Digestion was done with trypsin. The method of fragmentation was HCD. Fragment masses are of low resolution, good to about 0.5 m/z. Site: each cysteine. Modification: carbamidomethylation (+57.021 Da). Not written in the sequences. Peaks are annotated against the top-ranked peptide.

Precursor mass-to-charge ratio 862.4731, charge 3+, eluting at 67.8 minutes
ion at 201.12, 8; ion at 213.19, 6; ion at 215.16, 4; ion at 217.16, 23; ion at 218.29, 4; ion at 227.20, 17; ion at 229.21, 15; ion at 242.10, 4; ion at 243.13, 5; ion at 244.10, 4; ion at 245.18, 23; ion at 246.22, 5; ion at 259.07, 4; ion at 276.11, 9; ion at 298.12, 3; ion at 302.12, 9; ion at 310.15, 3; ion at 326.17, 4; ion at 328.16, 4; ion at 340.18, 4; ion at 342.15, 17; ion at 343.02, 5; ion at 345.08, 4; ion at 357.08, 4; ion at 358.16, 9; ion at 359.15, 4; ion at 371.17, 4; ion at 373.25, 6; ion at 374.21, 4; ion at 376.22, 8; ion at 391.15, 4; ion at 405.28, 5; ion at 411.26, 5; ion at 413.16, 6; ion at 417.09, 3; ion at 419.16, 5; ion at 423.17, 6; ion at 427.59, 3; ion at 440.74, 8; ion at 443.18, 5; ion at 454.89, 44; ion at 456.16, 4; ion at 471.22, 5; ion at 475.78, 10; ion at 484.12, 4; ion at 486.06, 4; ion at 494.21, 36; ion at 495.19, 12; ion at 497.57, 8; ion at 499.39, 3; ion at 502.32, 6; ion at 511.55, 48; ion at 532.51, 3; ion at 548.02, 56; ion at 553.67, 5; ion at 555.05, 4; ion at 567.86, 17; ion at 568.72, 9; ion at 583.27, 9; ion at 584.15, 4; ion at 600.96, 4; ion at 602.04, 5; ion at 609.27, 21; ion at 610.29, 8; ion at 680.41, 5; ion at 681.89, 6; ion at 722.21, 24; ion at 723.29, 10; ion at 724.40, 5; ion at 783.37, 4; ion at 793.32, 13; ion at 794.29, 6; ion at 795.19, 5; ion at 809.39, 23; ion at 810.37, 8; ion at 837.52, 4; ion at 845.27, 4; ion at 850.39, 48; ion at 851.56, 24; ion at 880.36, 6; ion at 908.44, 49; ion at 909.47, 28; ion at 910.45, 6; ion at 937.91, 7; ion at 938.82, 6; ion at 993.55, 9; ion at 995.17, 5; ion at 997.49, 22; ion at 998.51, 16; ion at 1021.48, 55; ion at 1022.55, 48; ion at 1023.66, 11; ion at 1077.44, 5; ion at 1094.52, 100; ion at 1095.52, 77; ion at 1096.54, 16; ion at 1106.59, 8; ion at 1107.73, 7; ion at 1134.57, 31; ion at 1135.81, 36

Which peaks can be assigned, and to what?
276.11 (y2), 423.17 (y3), 494.21 (y4), 609.27 (y5), 722.21 (y6), 793.32 (y7), 850.39 (y8), 997.49 (y9), 1094.52 (y10), 548.02 (y10++), 298.12 (b3), 583.27 (b5), 680.41 (b6), 809.39 (b7), 908.44 (b8), 454.89 (b8++), 1021.48 (b9), 511.55 (b9++), 1134.57 (b10), 567.86 (b10++), 681.89 (b12++), 259.07 (y2-NH3), 1077.44 (y10-NH3), 1106.59 (a10), 495.19 (y4 isotope), 584.15 (b5 isotope), 610.29 (y5 isotope), 723.29 (y6 isotope), 794.29 (y7 isotope), 810.37 (b7 isotope), 851.56 (y8 isotope), 909.47 (b8 isotope), 998.51 (y9 isotope), 1095.52 (y10 isotope)

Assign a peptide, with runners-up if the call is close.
{"ALLREPEVLLLDEPFGALDAFTR": "99%"}

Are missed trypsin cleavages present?
1 missed: after R4.

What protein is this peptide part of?
Aliphatic sulfonates import ATP-binding protein SsuB (ssuB, P97027), residues 144 to 166.

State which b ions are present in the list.
b3, b5, b6, b7, b8, b9, b10 and b12.